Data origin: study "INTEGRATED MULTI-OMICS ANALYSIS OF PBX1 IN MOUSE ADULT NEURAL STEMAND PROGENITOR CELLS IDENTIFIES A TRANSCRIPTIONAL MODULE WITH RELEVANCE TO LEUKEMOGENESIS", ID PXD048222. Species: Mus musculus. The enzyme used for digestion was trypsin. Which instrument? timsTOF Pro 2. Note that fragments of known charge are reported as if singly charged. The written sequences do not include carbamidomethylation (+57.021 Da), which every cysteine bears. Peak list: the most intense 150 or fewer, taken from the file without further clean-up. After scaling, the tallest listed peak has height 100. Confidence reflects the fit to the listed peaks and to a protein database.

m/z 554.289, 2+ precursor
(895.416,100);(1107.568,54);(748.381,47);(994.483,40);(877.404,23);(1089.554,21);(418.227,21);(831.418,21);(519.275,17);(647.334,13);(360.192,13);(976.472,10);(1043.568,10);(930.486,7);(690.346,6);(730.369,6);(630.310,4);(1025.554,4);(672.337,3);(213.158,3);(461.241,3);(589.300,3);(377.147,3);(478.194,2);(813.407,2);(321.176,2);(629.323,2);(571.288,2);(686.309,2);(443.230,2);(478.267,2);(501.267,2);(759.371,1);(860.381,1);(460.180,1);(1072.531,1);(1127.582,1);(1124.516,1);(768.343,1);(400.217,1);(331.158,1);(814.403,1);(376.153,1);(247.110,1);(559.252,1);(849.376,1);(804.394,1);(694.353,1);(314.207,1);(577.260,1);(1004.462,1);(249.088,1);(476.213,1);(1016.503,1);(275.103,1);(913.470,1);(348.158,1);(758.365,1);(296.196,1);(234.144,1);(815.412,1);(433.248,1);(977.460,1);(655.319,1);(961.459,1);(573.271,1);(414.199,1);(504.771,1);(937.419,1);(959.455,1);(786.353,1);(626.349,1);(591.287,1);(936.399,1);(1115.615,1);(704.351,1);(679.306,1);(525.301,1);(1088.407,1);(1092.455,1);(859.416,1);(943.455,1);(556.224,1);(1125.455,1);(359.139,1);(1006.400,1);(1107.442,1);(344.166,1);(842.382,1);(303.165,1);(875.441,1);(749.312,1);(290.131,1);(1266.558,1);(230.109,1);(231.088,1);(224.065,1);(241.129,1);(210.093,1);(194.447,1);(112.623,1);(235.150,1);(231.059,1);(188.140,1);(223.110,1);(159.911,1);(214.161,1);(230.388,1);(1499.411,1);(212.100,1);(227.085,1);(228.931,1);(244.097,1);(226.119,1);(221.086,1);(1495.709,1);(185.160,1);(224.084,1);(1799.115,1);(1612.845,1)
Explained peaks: 895.416 is y8; 1107.568 is prec; 748.381 is y7; 994.483 is y9; 877.404 is y8-H2O; 418.227 is y4; 831.418 is y8-CH4SO; 519.275 is y5; 647.334 is y6; 360.192 is b3; 976.472 is y9-H2O; 930.486 is y9-CH4SO; 690.346 is b6; 730.369 is y7-H2O; 630.310 is y6-NH3; 672.337 is b6-H2O; 213.158 is b2; 461.241 is b4; 589.300 is b5; 377.147 is int(M(ox)TQ); 478.194 is int(M(ox)TQT); 321.176 is y3; 629.323 is y6-H2O; 571.288 is b5-H2O; 443.230 is b4-H2O; 501.267 is y5-H2O; 400.217 is y4-H2O; 331.158 is int(TQT); 247.110 is int(VM(ox)); 249.088 is int(M(ox)T); 476.213 is int(VM(ox)TQ); 348.158 is int(VM(ox)T); 296.196 is b3-CH4SO; 234.144 is y2; 433.248 is a4; 977.460 is y9-NH3; 961.459 is b9; 414.199 is int(QTPS); 626.349 is b6-CH4SO; 525.301 is b5-CH4SO; 943.455 is b9-H2O; 359.139 is int(M(ox)TQ-H2O); 303.165 is y3-H2O; 235.150 is y2 13C; 214.161 is b2 13C
Potential peptides:
  IVM(ox)TQTPSSK, 99%
Modifications: oxidation on M3
Calculated monoisotopic mass: 1106.5642 Da
Intensity explained: 85%
Backbone bonds with an ion: 9 of 9
Precursor neutral mass: 1106.563 Da
Order not fixed by the main ion series: none